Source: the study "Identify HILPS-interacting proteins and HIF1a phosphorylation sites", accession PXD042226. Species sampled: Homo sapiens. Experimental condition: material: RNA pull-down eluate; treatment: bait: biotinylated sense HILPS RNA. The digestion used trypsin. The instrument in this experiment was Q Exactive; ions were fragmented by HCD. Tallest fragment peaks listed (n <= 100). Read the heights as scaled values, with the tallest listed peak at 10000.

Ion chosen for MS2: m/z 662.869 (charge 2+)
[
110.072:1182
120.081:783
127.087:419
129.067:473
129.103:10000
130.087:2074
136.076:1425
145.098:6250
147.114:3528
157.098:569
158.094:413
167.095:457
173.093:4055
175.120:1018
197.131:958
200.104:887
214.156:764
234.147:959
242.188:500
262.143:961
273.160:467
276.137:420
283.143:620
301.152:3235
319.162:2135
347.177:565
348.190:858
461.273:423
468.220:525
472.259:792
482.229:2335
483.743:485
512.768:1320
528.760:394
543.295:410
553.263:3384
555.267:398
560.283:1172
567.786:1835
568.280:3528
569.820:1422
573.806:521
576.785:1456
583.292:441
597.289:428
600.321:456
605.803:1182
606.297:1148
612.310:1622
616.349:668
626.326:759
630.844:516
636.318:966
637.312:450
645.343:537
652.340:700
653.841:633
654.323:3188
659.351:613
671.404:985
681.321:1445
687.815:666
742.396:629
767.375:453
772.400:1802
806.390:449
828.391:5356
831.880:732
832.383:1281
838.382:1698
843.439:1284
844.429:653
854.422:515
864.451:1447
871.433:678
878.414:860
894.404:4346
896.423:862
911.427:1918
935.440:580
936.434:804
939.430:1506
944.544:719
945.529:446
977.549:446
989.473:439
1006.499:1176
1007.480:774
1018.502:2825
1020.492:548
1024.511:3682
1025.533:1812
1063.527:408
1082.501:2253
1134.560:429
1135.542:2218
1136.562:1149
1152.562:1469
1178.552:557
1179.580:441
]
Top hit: SVH[Carbamidomethyl]SSVPLLNSK
Confidence: tentative, 40%
Neutral mass: 1323.723 Da
Peaks accounted for: 110.072 [imm. H] | 129.103 [y1-H2O] | 130.087 [y1-NH3] | 147.114 [y1] | 234.147 [y2] | 348.190 [y3] | 461.273 [y4] | 468.220 [b4] | 569.820 [y10 2+] | 626.326 [a6] | 636.318 [b6-H2O] | 654.323 [b6] | 671.404 [y6] | 864.451 [b8] | 944.544 [y9] | 977.549 [b9]